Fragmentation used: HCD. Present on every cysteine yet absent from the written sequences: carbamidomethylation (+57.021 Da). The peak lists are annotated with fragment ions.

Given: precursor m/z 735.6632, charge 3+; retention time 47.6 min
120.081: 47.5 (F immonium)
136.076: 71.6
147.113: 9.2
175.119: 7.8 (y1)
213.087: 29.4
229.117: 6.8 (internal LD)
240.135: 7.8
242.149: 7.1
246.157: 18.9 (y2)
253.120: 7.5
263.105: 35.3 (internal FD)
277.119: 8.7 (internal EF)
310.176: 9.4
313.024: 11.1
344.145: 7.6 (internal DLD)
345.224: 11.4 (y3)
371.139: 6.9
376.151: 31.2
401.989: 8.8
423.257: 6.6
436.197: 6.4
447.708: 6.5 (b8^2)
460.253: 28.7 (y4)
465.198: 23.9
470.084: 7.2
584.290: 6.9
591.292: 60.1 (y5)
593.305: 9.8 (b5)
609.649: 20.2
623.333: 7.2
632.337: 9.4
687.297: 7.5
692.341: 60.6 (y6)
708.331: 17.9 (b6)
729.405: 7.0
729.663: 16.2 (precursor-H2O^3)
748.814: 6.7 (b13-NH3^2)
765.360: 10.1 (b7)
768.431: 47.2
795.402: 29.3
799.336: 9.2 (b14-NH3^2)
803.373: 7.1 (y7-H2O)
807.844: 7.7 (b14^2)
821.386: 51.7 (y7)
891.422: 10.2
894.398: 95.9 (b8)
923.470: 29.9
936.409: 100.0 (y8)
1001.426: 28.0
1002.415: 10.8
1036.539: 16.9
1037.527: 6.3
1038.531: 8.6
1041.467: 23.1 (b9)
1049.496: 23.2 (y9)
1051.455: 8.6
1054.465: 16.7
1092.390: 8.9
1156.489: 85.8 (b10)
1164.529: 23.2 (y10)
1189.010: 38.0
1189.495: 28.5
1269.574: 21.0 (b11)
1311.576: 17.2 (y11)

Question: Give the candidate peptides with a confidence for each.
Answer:
1) HVLDQDGEFDLDETMDVAR: firm

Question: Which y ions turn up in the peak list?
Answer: y1, y2, y3, y4, y5, y6, y7, y8, y9, y10 and y11.

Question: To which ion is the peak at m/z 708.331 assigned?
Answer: That's b6 at m/z 708.331, in other words the first 6 residues (HVLDQD), charge 1+.